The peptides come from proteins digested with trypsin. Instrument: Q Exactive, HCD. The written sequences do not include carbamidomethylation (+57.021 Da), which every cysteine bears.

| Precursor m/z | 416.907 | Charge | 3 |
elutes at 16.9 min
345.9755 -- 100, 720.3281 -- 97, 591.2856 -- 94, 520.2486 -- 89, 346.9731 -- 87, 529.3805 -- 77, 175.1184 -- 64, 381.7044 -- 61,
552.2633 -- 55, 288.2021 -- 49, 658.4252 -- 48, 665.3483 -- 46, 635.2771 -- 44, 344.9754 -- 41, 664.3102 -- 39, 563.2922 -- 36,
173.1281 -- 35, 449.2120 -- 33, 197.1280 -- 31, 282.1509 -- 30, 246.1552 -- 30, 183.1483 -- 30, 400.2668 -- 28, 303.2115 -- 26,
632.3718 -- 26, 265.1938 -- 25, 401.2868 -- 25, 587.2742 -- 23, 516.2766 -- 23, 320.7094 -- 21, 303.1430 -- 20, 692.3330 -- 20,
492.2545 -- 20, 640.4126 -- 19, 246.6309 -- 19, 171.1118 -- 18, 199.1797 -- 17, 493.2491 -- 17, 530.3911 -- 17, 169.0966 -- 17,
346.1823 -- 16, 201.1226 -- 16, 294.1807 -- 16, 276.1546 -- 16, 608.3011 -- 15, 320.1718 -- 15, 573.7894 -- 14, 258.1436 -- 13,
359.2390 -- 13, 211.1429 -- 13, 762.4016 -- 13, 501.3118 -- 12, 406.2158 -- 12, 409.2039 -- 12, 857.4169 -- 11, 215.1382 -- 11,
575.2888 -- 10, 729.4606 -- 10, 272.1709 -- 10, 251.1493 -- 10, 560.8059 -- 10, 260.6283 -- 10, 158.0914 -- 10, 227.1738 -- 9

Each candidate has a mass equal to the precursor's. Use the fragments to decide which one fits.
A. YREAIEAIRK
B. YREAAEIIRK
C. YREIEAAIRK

Pick B, YREAAEIIRK. How many b and y ions match? 6 for A, 11 for B and 3 for C.

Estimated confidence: 99%
Fragment annotation: 720.3281: b6, 591.2856: b5, 520.2486: b4, 529.3805: y4, 658.4252: y5, 563.2922: a5, 449.2120: b3, 303.2115: y2, 265.1938: y4++, 320.7094: y5-H2O++, 303.1430: b2-NH3, 692.3330: a6, 492.2545: a4, 640.4126: y5-H2O, 320.1718: b2, 729.4606: y6, 260.6283: b4++